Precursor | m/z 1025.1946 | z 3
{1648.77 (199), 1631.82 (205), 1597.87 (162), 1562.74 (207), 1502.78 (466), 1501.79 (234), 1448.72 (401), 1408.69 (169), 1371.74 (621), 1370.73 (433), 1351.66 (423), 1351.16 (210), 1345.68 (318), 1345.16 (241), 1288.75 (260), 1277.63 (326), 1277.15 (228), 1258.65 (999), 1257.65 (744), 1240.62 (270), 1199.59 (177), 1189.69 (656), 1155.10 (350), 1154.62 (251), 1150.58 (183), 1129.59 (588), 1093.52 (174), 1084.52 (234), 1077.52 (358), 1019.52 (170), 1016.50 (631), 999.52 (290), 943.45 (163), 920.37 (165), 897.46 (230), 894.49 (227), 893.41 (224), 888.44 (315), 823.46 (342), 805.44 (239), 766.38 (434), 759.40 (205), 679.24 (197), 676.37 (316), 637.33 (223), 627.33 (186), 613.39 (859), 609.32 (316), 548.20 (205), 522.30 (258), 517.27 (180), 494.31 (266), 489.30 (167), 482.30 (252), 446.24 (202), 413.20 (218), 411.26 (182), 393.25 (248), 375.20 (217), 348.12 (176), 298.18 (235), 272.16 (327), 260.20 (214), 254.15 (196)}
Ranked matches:
1) GITLHDEPVDWAAAGDHVSLTLVGMDIIK (0.99)
Modifications: none; Molecular formula: C137H217N35O43S; Calculated monoisotopic mass: 3072.5590 Da; Mass error: +1.0 ppm; Intensity explained: 31%; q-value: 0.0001; Taxon: Homo sapiens; Observed mass: 3072.562 Da; Residues the ladder does not order: G1-T3, P8-D10, W11-A14, G15-D16, S19-T21, L22-V23, G24-D26, I28-K29
What each peak is: 254.15: b3-H2O | 260.20: y2 | 272.16: b3 | 494.31: a5 | 522.30: b5 | 637.33: b6 | 676.37: y6 | 766.38: b7 | 893.41: b17++ | 1019.52: precursor-NH3+++ | 1077.52: b10 | 1084.52: b21-H2O++ | 1093.52: b21++ | 1154.62: y22++ | 1189.69: y11 | 1199.59: b23++ | 1288.75: y12 | 1345.16: y25++ | 1351.16: b26++ | 1351.66: b26++ isotope | 1597.87: y15 | 1648.77: b16

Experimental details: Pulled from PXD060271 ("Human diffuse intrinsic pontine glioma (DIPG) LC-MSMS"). Taxon: Homo sapiens. Sample conditions: material: cells; extract: anti-Flag immunoprecipitation. The proteins had been digested by trypsin. Spectra were acquired by HCD fragmentation; the instrument was Q Exactive HF.